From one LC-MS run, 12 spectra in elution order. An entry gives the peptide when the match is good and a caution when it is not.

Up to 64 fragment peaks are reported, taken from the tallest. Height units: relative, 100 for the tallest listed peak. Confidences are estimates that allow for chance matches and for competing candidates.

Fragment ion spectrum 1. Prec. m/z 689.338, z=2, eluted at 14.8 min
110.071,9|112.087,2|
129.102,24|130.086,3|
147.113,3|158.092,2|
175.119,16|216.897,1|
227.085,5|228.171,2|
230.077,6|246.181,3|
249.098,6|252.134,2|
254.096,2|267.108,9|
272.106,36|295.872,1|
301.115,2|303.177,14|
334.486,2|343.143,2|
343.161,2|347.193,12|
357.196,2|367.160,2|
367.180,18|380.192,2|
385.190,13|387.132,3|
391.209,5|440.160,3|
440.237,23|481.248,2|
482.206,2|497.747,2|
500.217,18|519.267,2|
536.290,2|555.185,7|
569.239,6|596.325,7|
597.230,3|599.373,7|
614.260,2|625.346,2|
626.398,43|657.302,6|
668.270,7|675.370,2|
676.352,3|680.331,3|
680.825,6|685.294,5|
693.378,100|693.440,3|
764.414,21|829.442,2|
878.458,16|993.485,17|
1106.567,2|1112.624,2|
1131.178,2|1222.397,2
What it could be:
1) C(pyrocam)KIDNAPGVHGAR 75%
Matched peaks: 110.071 is immonium H, 112.087 is immonium R-NH3, 158.092 is y1-NH3, 175.119 is y1, 230.077 is internal-DN, 254.096 is b2-H2O, 272.106 is b2, 301.115 is internal-DNA, 303.177 is y3, 343.161 is internal-IDN, 347.193 is y7^2+, 357.196 is a3, 367.180 is b3-H2O, 385.190 is b3, 391.209 is internal-PGVH, 440.237 is y4, 482.206 is b4-H2O, 500.217 is b4, 519.267 is internal-PGVHGA, 596.325 is y6, 597.230 is b5-NH3, 614.260 is b5, 657.302 is a6, 668.270 is b6-NH3, 676.352 is y7-NH3, 680.331 is p-H2O^2+, 680.825 is p-NH3^2+, 685.294 is b6, 693.378 is y7, 764.414 is y8, 878.458 is y9, 993.485 is y10, 1106.567 is y11

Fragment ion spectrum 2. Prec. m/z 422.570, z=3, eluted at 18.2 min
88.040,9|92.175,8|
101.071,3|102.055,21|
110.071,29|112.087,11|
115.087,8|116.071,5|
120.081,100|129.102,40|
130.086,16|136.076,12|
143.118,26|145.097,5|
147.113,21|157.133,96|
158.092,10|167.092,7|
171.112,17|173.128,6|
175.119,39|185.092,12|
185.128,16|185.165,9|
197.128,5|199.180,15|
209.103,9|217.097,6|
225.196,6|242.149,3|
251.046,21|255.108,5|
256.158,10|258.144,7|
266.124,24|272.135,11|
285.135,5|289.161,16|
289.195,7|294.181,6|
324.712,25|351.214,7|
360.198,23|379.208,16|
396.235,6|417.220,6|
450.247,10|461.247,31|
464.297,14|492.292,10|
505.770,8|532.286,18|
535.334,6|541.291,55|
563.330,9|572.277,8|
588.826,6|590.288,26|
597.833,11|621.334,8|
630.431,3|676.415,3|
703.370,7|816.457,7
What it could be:
1) AIAH(cam)LIETANR 90%
Theoretical neutral mass: 1264.6888 Da
Matched peaks: 102.055 is immonium E, 110.071 is immonium H, 112.087 is immonium R-NH3, 157.133 is a2, 158.092 is y1-NH3, 175.119 is y1, 185.128 is b2, 266.124 is internal-AH(cam), 272.135 is y2-NH3, 289.161 is y2, 360.198 is y3, 379.208 is internal-IAH(cam), 450.247 is b4, 461.247 is y4, 492.292 is internal-IAH(cam)L, 505.770 is y8^2+, 532.286 is y9-H2O^2+, 535.334 is a5, 541.291 is y9^2+, 563.330 is b5, 572.277 is y5-H2O, 588.826 is y10-H2O^2+, 590.288 is y5, 597.833 is y10^2+, 676.415 is b6, 703.370 is y6, 816.457 is y7

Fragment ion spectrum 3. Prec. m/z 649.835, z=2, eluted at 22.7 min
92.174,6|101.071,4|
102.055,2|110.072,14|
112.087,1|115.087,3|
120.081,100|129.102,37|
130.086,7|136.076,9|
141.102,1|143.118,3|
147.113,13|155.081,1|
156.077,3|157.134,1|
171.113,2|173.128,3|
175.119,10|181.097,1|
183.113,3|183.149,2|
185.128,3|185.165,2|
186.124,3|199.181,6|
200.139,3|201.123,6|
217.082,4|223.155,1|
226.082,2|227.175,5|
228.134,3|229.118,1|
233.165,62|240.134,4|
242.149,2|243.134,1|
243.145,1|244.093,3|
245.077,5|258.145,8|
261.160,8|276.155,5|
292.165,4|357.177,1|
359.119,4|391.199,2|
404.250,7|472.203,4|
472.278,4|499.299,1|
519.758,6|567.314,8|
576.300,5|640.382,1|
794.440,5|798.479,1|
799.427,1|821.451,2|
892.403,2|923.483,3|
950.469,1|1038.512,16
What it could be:
1) FLN(deam)ENLYKEK 99%
Theoretical neutral mass: 1297.6554 Da
Matched peaks: 102.055 is immonium E, 120.081 is immonium F, 129.102 is y1-H2O, 130.086 is y1-NH3, 136.076 is immonium Y, 147.113 is y1, 200.139 is internal-NL-CO, 201.123 is internal-LN(deam)-CO, 217.082 is internal-N(deam)E-CO, 226.082 is internal-EN-H2O, 228.134 is internal-NL, 229.118 is internal-LN(deam), 233.165 is a2, 244.093 is internal-EN, 245.077 is internal-N(deam)E, 258.145 is y2-H2O, 261.160 is b2, 276.155 is y2, 292.165 is internal-YK, 357.177 is internal-ENL, 359.119 is internal-N(deam)EN, 391.199 is internal-NLY, 404.250 is y3, 472.203 is internal-LN(deam)EN, 519.758 is y8^2+, 567.314 is y4, 576.300 is y9^2+, 794.440 is y6, 923.483 is y7, 1038.512 is y8

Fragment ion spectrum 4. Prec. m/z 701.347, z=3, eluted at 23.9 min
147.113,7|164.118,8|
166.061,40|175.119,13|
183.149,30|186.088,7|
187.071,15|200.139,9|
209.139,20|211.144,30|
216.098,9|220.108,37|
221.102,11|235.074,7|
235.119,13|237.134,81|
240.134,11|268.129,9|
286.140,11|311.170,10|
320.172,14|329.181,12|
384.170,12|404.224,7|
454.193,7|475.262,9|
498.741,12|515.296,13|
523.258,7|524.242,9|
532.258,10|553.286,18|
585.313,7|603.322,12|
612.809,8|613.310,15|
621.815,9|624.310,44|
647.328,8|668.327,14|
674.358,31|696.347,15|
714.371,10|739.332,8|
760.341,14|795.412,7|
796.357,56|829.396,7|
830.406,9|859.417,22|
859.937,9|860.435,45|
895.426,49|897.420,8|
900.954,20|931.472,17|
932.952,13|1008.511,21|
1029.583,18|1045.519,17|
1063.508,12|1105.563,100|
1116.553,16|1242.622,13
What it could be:
1) VHM(ox)SFLQHPLVGDTAYGGR via the M+1 peak 99%
Theoretical neutral mass: 2100.0211 Da
Matched peaks: 175.119 is y1, 183.149 is internal-PL-CO, 209.139 is a2, 211.144 is internal-PL, 235.074 is internal-M(ox)S, 235.119 is internal-HP, 237.134 is b2, 320.172 is b3-CH4SO, 384.170 is b3, 498.741 is b8^2+, 523.258 is y5, 553.286 is y11^2+, 612.809 is y12-H2O^2+, 613.310 is y12-H2O^2+ isotope, 621.815 is y12^2+, 624.310 is y6, 739.332 is y7, 795.412 is b7-CH4SO, 796.357 is y8, 859.417 is b7, 895.426 is y9, 900.954 is y17-CH4SO^2+, 932.952 is y17^2+, 1008.511 is y10, 1105.563 is y11, 1242.622 is y12

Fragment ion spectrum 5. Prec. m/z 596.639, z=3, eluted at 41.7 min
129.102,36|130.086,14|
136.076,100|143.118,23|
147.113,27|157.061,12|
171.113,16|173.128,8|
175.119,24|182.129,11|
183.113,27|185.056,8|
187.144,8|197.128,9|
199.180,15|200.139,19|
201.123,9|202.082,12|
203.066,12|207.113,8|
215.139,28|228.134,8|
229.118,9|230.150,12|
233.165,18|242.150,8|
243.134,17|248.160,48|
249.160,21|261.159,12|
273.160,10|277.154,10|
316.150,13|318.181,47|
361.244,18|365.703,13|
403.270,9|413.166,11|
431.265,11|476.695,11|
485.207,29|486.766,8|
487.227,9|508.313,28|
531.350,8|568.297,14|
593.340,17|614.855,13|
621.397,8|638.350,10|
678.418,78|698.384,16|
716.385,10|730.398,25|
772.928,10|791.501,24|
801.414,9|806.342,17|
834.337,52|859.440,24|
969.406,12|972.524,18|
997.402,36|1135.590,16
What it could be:
1) SNERW(diox)EYLGIFITK 85%
Theoretical neutral mass: 1786.8890 Da
Matched peaks: 129.102 is y1-H2O, 130.086 is y1-NH3, 136.076 is immonium Y, 147.113 is y1, 185.056 is b2-NH3, 202.082 is b2, 230.150 is y2-H2O, 248.160 is y2, 318.181 is internal-GIF, 361.244 is y3, 431.265 is internal-LGIF, 487.227 is b4, 508.313 is y4, 621.397 is y5, 678.418 is y6, 791.501 is y7, 806.342 is a6, 834.337 is b6, 969.406 is a7, 997.402 is b7

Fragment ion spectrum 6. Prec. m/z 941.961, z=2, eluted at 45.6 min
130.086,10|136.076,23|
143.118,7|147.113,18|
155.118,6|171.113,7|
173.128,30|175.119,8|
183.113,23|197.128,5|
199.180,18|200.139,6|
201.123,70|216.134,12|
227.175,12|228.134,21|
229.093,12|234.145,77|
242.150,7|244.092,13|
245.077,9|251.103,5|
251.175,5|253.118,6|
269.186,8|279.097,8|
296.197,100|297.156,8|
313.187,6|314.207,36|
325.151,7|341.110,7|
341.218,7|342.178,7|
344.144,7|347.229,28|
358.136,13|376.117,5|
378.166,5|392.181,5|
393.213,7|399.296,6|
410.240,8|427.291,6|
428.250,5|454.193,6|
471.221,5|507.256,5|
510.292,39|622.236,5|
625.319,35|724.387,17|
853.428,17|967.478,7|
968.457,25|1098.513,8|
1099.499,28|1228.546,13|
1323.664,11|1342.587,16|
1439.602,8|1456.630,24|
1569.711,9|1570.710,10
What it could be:
1) ISILNNEMN(deam)EVDYISK 98%
Theoretical neutral mass: 1881.9030 Da
Matched peaks: 130.086 is y1-NH3, 136.076 is immonium Y, 147.113 is y1, 173.128 is a2, 183.113 is b2-H2O, 199.180 is internal-IL-CO, 200.139 is internal-LN-CO, 201.123 is b2, 216.134 is y2-H2O, 227.175 is internal-IL, 228.134 is internal-LN, 229.093 is internal-NN, 234.145 is y2, 244.092 is internal-NE, 245.077 is internal-N(deam)E, 251.103 is internal-DY-CO, 279.097 is internal-DY, 296.197 is b3-H2O, 314.207 is b3, 341.218 is internal-ILN, 342.178 is internal-LNN, 344.144 is internal-N(deam)EV, 347.229 is y3, 358.136 is internal-NNE, 376.117 is internal-EMN(deam), 378.166 is internal-VDY, 392.181 is internal-DYI, 399.296 is a4, 427.291 is b4, 428.250 is internal-SILN, 471.221 is internal-LNNE, 510.292 is y4, 625.319 is y5, 724.387 is y6, 853.428 is y7, 968.457 is y8, 1099.499 is y9, 1228.546 is y10, 1342.587 is y11, 1439.602 is y12-NH3, 1456.630 is y12, 1569.711 is y13, 1570.710 is y13 isotope

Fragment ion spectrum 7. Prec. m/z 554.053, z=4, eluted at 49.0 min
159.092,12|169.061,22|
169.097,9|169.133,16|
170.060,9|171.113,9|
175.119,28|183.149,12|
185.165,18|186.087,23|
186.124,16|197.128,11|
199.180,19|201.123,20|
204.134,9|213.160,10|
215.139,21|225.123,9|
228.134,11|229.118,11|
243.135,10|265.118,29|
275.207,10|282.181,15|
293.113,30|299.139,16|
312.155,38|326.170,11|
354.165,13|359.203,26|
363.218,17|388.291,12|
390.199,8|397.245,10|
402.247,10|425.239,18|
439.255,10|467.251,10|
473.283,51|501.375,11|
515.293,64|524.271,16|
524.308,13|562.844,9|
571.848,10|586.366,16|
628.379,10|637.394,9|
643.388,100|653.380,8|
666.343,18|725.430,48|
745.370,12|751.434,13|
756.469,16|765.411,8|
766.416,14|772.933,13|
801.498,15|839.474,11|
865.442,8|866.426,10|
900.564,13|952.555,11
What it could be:
1) (cam)-IKSTEEYYELVNWLLKK 30%
2) IK(cam)STEEYYELVNWLLKK 5%
Positional isomers that this scan does not fully resolve.
Matched peaks, assuming the first: 159.092 is immonium W, 171.113 is b1, 275.207 is y2, 282.181 is b2-NH3, 388.291 is y3, 501.375 is y4, 562.844 is y9-H2O^2+, 571.848 is y9^2+, 653.380 is y10^2+, 745.370 is b6, 801.498 is y6, 900.564 is y7

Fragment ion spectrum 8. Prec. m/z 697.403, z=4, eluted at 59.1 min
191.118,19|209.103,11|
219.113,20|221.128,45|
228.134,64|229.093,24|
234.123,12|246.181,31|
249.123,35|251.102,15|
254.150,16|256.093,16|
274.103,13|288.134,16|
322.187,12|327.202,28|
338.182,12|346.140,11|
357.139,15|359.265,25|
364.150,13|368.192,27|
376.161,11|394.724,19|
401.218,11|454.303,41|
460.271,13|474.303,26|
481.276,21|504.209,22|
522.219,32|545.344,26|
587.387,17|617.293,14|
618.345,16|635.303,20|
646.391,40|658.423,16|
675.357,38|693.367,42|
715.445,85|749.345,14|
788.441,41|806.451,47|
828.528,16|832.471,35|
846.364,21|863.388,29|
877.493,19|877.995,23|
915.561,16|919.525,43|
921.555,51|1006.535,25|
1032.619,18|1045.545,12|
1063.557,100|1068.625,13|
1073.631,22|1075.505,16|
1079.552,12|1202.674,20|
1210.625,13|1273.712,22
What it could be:
1) HAIVGAGSIILPGVNLAEGTSIGALSLVR via the M+1 peak 95%
Theoretical neutral mass: 2784.5862 Da
Matched peaks: 209.103 is b2, 228.134 is internal-VGA, 254.150 is internal-PGV, 322.187 is b3, 327.202 is internal-VNL, 338.182 is b8-H2O^2+, 368.192 is internal-PGVN, 394.724 is b9-H2O^2+, 460.271 is b10^2+, 474.303 is y4, 481.276 is internal-PGVNL, 587.387 is y5, 658.423 is y6, 675.357 is b8-H2O, 693.367 is b8, 715.445 is y7, 788.441 is b9-H2O, 806.451 is b9, 828.528 is y8, 877.493 is y18^2+, 877.995 is y18^2+ isotope, 915.561 is y9, 1032.619 is b11, 1073.631 is y11, 1202.674 is y12, 1273.712 is y13

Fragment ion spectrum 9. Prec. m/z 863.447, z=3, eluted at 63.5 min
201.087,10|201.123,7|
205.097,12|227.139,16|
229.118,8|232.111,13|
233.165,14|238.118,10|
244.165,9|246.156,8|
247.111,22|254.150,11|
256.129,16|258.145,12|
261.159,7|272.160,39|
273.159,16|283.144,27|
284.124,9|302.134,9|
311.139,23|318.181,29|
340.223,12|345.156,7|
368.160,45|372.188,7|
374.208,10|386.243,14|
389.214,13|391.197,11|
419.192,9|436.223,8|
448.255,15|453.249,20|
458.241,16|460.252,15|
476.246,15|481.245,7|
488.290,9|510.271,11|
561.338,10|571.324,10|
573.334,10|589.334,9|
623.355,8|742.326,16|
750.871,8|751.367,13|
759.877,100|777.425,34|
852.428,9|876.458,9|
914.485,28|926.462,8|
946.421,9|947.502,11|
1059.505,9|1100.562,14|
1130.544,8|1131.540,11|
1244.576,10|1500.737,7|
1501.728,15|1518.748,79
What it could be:
1) TGIFGLFYGIPGTYWHGFLANQK via the M+1 peak 99%
Theoretical neutral mass: 2586.3060 Da
Matched peaks: 205.097 is internal-FG, 233.165 is internal-IF-CO, 238.118 is internal-PGT-H2O, 244.165 is a3, 254.150 is b3-H2O, 256.129 is internal-PGT, 258.145 is y2-NH3, 261.159 is internal-IF, 272.160 is b3, 283.144 is internal-FY-CO, 311.139 is internal-FY, 318.181 is internal-GIF, 368.160 is internal-FYG, 372.188 is y3-NH3, 389.214 is y3, 419.192 is internal-PGTY, 448.255 is a5, 458.241 is b5-H2O, 460.252 is y4, 476.246 is b5, 481.245 is internal-GLFY, 561.338 is a6, 571.324 is b6-H2O, 573.334 is y5, 589.334 is b6, 742.326 is internal-PGTYWH, 750.871 is y13-H2O^2+, 751.367 is y13-NH3^2+, 759.877 is y13^2+, 777.425 is y7, 914.485 is y8, 926.462 is y16^2+, 1100.562 is y9, 1500.737 is y13-H2O, 1501.728 is y13-NH3, 1518.748 is y13

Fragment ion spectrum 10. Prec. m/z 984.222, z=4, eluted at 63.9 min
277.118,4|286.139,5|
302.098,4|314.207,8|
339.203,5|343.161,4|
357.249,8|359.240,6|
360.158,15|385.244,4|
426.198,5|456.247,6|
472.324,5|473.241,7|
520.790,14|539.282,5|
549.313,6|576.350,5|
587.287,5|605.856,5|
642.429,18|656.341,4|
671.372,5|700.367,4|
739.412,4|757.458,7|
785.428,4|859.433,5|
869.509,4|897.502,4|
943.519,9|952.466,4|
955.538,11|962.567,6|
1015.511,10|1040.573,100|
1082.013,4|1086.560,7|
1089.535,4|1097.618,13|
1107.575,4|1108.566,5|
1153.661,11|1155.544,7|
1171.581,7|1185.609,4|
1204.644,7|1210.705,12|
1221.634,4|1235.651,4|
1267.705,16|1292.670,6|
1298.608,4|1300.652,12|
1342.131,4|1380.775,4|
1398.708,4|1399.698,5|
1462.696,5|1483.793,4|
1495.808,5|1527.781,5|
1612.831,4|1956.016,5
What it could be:
1) AGISNLMGLYSAASGQTFEEIEAQYQGVEM(ox)YGPFKK via the M+3 peak 50%
Matched peaks: 426.198 is b5-NH3, 539.282 is b6-NH3, 576.350 is y5, 739.412 is y6, 952.466 is y16^2+, 1089.535 is b11-H2O, 1107.575 is y10-CH4SO, 1171.581 is y10, 1398.708 is y12-CH4SO, 1462.696 is y12

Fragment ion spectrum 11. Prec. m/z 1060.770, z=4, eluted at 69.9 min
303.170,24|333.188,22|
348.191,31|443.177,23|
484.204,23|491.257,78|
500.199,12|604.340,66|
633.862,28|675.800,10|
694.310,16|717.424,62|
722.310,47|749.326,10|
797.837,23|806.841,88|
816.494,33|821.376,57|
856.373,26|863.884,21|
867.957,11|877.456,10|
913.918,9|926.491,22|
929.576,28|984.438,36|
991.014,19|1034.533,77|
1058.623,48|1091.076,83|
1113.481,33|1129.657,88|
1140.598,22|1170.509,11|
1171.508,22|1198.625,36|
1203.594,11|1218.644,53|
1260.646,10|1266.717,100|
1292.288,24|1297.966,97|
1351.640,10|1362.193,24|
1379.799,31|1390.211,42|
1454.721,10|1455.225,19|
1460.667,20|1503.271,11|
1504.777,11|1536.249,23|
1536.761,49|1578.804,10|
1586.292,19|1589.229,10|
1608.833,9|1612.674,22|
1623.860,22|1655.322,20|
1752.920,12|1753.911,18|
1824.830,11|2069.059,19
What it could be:
1) YAIPEEQTHVYEGPTEDVISEVEDELHAELVILGTTGR via the M+1 peak 98%
Theoretical neutral mass: 4238.0543 Da
Matched peaks: 333.188 is y3, 348.191 is b3, 443.177 is internal-PTED, 484.204 is internal-PEEQ, 491.257 is y5, 604.340 is y6, 633.862 is y12^2+, 717.424 is y7, 722.310 is internal-PEEQTH, 816.494 is y8, 867.957 is y16-H2O^2+, 913.918 is b16-H2O^2+, 926.491 is y17^2+, 929.576 is y9, 991.014 is y18^2+, 1034.533 is y19^2+, 1058.623 is y10, 1091.076 is y20^2+, 1129.657 is y11, 1140.598 is y21^2+, 1266.717 is y12, 1297.966 is y35^3+, 1379.799 is y13, 1390.211 is y26^2+, 1454.721 is y27^2+, 1455.225 is y27^2+ isotope, 1460.667 is b12, 1536.249 is y28^2+, 1536.761 is y28^2+ isotope, 1623.860 is y15, 1752.920 is y16, 1753.911 is y16 isotope

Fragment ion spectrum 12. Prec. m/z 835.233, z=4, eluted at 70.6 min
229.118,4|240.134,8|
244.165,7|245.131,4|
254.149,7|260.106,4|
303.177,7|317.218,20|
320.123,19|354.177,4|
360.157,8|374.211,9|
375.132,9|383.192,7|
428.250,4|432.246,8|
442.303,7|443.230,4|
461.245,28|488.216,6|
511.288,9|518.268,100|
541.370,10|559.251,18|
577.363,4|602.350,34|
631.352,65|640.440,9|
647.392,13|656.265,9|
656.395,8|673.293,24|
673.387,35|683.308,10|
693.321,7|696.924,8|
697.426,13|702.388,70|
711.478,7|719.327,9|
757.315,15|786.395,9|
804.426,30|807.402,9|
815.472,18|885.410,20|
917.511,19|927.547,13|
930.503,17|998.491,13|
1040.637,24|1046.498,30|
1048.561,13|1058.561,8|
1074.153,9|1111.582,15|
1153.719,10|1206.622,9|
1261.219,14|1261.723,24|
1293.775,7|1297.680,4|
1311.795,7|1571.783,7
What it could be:
1) KTLVVVATDLLASVLLKPVGEMGADIAIGSAQR via the M+2 peak 99%
Theoretical neutral mass: 3334.8898 Da
Matched peaks: 229.118 is internal-DL, 254.149 is internal-PVG, 260.106 is internal-MGA, 303.177 is y2, 374.211 is y3, 375.132 is internal-GEMG, 383.192 is internal-PVGE, 442.303 is b4, 443.230 is y4-H2O, 461.245 is y4, 518.268 is y5, 541.370 is b5, 577.363 is b11^2+, 631.352 is y6, 640.440 is b6, 647.392 is b13-H2O^2+, 656.395 is b13^2+, 696.924 is b14-H2O^2+, 697.426 is b14-NH3^2+, 702.388 is y7, 711.478 is b7, 786.395 is y16^2+, 815.472 is y8, 927.547 is b9, 930.503 is y9, 1040.637 is b10, 1058.561 is y11, 1074.153 is b21^2+, 1153.719 is b11, 1261.219 is b25^2+, 1261.723 is b25^2+ isotope, 1293.775 is b13-H2O, 1311.795 is b13, 1571.783 is y16

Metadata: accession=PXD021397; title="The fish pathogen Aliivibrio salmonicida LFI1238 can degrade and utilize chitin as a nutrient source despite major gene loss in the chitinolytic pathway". The sample was sourced from Aliivibrio salmonicida LFI1238. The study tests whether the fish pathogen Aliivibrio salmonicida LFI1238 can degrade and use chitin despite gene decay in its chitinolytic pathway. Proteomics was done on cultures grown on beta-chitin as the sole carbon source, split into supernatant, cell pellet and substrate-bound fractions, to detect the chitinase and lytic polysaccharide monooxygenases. Conditions of this sample: strain: LFI1238; medium: minimal medium with 1% beta-chitin as sole carbon source; time: mid-exponential phase. The digestion used trypsin. The instrument was Q Exactive, and the fragmentation method was HCD.